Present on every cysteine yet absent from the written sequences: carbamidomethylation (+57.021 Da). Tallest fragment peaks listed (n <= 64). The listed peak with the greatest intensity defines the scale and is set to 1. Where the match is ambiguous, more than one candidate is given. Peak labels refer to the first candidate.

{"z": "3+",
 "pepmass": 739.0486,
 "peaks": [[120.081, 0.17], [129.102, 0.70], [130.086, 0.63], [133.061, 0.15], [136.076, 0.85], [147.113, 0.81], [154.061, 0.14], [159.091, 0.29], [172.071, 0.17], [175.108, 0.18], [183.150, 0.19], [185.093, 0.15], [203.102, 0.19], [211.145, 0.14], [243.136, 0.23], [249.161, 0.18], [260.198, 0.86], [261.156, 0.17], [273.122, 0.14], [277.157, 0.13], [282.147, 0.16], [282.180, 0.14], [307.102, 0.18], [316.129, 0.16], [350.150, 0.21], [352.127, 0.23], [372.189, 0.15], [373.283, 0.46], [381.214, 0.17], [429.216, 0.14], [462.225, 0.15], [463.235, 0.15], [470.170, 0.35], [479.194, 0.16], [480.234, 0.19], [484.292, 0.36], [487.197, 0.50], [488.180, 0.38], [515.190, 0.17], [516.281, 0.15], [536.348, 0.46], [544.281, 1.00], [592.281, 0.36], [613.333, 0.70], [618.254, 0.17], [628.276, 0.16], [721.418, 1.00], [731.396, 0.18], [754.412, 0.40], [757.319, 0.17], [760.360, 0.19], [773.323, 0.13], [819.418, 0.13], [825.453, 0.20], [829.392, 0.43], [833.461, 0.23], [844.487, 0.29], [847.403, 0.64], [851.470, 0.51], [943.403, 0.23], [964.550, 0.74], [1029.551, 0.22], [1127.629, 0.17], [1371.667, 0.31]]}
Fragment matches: y1 = 147.113, y2 = 261.156, y6 = 731.396, y7 = 844.487, y9 = 1029.551, b4 = 484.292, b5 = 613.333, b6 = 760.360, b7 = 847.403, b12 = 1371.667, y1-18 = 129.102, y1-17 = 130.086, y3-18 = 372.189, y4-18^2 = 243.136, b7-18 = 829.392
Putative IDs:
#1 REVVEM[+15.9949]SPLENAIEVLENK: confident
Mods: oxidation on M6; Molecular formula: C94H159N25O34S; Precursor mass error: +1.7 ppm; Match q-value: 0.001

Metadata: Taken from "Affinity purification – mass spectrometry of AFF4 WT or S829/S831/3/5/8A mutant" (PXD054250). Sample: Homo sapiens. Cleavage enzyme: trypsin. Source instrument: Orbitrap Fusion Lumos. The software merged each recognised isotope cluster into one peak at charge 1.